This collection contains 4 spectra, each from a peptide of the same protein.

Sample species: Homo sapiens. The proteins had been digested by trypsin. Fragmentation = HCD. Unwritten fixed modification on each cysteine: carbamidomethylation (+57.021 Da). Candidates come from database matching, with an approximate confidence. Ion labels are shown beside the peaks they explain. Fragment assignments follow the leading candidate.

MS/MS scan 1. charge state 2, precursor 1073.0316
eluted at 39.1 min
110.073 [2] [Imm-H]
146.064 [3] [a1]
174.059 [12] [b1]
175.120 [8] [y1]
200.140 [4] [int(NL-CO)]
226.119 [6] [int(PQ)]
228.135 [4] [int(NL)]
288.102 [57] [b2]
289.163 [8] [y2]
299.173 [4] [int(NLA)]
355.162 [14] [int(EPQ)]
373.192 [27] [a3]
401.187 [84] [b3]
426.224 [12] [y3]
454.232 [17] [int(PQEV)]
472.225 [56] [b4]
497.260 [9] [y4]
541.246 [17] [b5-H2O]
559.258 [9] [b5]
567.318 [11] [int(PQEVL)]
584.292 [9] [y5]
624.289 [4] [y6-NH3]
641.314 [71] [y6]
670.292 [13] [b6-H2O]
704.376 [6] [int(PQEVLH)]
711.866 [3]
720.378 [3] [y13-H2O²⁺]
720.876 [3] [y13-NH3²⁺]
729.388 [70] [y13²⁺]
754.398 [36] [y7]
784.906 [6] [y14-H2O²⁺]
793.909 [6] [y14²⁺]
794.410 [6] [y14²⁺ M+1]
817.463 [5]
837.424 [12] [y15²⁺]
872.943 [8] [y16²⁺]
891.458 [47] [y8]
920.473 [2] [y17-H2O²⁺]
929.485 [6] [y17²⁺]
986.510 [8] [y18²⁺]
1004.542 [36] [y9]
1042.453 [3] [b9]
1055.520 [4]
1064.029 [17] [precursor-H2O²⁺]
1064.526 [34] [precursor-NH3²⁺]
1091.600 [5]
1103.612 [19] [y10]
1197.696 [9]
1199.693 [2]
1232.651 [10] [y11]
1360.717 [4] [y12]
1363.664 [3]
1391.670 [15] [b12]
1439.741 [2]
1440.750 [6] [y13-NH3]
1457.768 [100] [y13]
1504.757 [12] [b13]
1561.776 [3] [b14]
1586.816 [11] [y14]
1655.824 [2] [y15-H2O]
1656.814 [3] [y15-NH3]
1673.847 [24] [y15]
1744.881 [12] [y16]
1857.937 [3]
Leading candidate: [Acetyl]-MNLASEPQEVLHIGSAHNR
Chance of being right: 99%

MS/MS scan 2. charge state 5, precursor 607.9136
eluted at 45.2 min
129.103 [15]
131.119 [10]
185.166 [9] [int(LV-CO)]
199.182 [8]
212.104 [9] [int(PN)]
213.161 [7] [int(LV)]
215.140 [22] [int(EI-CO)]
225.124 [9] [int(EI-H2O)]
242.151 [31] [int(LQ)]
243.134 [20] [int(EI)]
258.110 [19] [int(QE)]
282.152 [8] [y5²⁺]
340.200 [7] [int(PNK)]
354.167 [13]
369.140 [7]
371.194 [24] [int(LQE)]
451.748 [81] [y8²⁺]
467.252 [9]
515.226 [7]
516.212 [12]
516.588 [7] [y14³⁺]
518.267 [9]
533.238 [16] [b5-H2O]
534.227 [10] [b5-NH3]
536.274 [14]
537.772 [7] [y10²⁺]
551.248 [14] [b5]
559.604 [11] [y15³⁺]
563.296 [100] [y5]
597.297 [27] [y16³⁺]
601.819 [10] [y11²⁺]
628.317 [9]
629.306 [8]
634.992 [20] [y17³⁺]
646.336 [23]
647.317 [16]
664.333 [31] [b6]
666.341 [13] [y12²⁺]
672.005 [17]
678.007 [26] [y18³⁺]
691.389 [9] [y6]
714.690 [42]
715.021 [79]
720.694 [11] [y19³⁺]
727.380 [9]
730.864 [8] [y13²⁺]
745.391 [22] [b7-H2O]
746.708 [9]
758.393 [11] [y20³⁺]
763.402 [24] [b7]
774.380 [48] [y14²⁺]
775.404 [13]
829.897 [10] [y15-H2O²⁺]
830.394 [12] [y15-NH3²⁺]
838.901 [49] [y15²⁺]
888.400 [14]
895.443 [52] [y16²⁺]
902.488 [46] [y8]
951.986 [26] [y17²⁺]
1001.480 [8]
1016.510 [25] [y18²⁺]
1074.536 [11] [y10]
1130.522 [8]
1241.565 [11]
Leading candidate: QSTSFLVLQEILESEEKGDPNKPSGFR
Chance of being right: 99%

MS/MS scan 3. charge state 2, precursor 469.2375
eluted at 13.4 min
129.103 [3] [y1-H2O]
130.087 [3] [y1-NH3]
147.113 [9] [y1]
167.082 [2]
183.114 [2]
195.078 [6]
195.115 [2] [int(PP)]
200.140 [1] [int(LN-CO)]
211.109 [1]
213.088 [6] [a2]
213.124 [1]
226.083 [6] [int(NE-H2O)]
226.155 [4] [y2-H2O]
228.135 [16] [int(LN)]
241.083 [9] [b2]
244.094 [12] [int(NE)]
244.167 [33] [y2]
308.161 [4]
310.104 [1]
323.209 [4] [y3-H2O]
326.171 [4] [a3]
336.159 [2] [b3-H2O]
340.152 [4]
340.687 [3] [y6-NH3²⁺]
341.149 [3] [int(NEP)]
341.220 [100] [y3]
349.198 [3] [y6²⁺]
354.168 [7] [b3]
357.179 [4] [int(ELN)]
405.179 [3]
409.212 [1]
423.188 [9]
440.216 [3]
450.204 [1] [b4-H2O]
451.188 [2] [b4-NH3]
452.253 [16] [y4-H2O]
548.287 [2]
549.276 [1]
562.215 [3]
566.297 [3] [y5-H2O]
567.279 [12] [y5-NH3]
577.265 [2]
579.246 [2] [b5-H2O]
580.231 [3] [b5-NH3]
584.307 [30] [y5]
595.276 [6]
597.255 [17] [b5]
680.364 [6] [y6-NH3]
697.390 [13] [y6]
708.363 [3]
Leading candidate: [Gln->pyro-Glu]-QELNEPPK
Chance of being right: 99%

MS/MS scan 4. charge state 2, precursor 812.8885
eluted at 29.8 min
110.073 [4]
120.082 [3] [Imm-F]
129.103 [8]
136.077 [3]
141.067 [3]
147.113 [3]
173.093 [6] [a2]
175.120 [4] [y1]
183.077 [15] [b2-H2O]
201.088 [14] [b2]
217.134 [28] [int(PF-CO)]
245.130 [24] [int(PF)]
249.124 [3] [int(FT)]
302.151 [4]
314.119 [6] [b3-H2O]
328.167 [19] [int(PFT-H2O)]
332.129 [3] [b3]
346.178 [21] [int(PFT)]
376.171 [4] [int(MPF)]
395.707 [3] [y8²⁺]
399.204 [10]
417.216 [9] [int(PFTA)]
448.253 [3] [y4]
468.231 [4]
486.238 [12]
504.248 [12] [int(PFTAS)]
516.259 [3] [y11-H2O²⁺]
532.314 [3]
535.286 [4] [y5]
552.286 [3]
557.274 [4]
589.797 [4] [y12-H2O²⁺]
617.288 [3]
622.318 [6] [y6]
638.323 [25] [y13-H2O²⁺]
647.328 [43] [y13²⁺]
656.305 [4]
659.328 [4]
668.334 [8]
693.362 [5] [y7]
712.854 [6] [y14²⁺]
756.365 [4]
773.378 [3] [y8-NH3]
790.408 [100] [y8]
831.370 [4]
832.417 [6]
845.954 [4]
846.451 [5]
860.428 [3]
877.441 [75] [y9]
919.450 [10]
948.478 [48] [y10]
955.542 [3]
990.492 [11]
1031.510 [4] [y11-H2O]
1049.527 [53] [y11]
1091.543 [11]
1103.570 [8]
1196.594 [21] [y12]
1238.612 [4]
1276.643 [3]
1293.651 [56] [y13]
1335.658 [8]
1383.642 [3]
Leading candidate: [Acetyl]-SAMPFTASPASSTTAR
Chance of being right: 99%

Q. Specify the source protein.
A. PDZ and LIM domain protein 1 (PDLIM1, O00151).

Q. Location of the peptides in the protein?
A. MNLASEPQEVLHIGSAHNR (104-122), SAMPFTASPASSTTAR (123-138), QELNEPPK (204-211), QSTSFLVLQEILESEEKGDPNKPSGFR (212-238).

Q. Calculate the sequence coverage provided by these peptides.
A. Residues covered: 70; residues in the protein: 329; coverage: 21%.